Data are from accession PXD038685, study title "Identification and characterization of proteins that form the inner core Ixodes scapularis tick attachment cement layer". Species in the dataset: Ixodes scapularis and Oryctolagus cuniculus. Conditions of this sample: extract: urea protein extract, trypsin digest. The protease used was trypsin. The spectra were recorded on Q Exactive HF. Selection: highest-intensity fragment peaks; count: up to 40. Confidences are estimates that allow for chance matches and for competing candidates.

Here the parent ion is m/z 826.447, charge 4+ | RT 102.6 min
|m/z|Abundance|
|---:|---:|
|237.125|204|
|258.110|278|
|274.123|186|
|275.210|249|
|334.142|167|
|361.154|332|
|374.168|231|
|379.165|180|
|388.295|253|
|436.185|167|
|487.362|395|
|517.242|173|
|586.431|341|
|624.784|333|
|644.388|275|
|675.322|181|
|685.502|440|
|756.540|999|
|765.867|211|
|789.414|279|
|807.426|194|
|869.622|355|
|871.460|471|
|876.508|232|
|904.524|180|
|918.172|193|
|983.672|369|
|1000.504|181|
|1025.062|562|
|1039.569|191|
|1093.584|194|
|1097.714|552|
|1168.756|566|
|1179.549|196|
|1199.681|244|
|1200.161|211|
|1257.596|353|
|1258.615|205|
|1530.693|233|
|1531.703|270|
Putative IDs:
  NTYGVQEIVLHPSYGPDTYANNLAVVVLKK (prob. 99%)
Formula: C151H236N38O45
Share of listed intensity explained: 56%
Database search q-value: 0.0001
Observed mass: 3301.759 Da
Order not fixed by the main ion series: N1-Y3, V5-I8, V9-L10, P12-Y19
Explained peaks: 275.210 [y2]; 388.295 [y3]; 487.362 [y4]; 586.431 [y5]; 685.502 [y6]; 756.540 [y7]; 869.622 [y8]; 983.672 [y9]; 1097.714 [y10]; 1168.756 [y11]; 1025.062 [y19²⁺]; 1093.584 [y20²⁺]; 1199.681 [y22²⁺]; 379.165 [b3]; 436.185 [b4]; 361.154 [b3-H2O]; 517.242 [b5-H2O]; 258.110 [int(QE)]